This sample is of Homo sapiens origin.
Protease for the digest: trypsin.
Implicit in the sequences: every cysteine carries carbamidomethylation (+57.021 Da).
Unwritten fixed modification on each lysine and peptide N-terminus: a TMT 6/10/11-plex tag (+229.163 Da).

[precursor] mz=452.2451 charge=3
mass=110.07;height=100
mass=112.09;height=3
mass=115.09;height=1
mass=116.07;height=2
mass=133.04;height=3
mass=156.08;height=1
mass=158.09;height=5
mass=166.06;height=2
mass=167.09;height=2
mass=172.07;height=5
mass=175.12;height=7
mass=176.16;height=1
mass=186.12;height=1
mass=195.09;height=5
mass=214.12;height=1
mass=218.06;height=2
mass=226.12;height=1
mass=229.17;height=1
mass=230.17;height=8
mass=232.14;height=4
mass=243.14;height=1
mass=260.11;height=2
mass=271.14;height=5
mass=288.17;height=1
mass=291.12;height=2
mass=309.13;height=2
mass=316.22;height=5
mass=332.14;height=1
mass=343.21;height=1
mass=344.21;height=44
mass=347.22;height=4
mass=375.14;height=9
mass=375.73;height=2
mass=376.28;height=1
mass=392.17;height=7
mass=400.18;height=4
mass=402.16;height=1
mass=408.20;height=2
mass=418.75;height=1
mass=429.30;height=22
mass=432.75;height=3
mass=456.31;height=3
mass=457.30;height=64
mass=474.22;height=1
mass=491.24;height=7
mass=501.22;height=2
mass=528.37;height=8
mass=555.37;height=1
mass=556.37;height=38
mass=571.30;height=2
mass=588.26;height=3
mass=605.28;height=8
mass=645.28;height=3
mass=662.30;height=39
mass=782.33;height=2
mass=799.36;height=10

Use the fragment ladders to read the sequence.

The precursor is at m/z 452.2451, its charge is 3+, and its neutral mass is 1353.713 Da.

y ions, from the C-terminus, starting at water plus a proton (19.018):
y1 175.12: +156.10 = R
y2 232.14: +57.02 = G
y3 392.17: +160.03 = C(+57.02)
y4 491.24: +99.07 = V
y5 605.28: +114.04 = N
y6 662.30: +57.02 = G
y7 799.36: +137.06 = H
From the last y ion to the intact peptide (MH+): 555.36 = an unresolved gap

b series | from N-terminus | start H+ (1.007):
b1 344.21: +343.20 = N with the terminal +229.16
b2 457.30: +113.09 = L/I
b3 556.37: +99.07 = V

Peptide: NLVHGNVCGR | calculated mass: 1353.714 Da. The ladders do not distinguish L from I.

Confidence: 99%
Matched peaks: 110.07 is imm. H | 112.09 is imm. R-NH3 | 133.04 is imm. C(cam) | 158.09 is y1-NH3 | 167.09 is internal HG-CO | 172.07 is internal GN | 175.12 is y1 | 186.12 is internal NV-CO | 195.09 is internal HG | 214.12 is internal NV | 218.06 is internal CG | 230.17 is whole tag | 232.14 is y2 | 260.11 is internal VC | 271.14 is internal GNV | 309.13 is internal HGN | 316.22 is a1 | 344.21 is b1 | 347.22 is b4 2+ | 375.14 is y3-NH3 | 375.73 is b5 2+ | 392.17 is y3 | 400.18 is y7 2+ | 408.20 is internal VHGN | 429.30 is a2 | 432.75 is b6 2+ | 457.30 is b2 | 474.22 is y4-NH3 | 491.24 is y4 | 528.37 is a3 | 556.37 is b3 | 588.26 is y5-NH3 | 605.28 is y5 | 645.28 is y6-NH3 | 662.30 is y6 | 782.33 is y7-NH3 | 799.36 is y7